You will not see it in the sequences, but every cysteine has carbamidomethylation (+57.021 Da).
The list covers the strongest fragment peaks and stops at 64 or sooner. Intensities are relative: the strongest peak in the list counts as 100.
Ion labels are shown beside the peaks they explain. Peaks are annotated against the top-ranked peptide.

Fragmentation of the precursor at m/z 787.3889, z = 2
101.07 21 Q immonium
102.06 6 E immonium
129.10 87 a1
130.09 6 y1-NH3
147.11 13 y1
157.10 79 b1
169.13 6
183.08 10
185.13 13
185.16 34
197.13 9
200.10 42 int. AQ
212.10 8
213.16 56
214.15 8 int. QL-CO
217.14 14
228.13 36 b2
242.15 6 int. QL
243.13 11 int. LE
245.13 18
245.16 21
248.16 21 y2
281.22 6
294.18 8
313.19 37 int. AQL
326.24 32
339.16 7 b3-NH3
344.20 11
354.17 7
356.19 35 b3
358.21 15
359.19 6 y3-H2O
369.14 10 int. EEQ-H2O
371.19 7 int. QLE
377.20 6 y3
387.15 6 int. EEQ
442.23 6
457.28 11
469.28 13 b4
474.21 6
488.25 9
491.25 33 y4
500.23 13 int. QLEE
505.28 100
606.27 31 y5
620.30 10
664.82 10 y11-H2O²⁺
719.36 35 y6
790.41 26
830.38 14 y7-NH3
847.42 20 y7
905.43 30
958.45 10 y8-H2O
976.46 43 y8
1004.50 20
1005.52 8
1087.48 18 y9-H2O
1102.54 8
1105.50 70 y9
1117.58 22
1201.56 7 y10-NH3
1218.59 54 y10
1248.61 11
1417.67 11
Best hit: [+43.0058]-IAQLEEQLDNETK
P(correct): 90%
PTMs: carbamylation on the N-terminus
Share of listed intensity explained: 60%
Bonds covered: 12 of 12
Species: Homo sapiens
Observed mass: 1572.763 Da
Residues the ladder does not order: none

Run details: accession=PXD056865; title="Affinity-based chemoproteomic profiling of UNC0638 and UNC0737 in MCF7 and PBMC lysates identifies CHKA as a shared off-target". Sample species: Homo sapiens. Experimental condition: strain: peripheral blood mononuclear cells; material: whole cell lysate; extract: affinity pull-down on immobilised UNC0965 (biotinylated UNC0638). Enzymatic digestion was performed using trypsin. Spectra from Q Exactive. Multiply charged fragments may be listed at their singly charged m/z, since the data were charge-deconvoluted.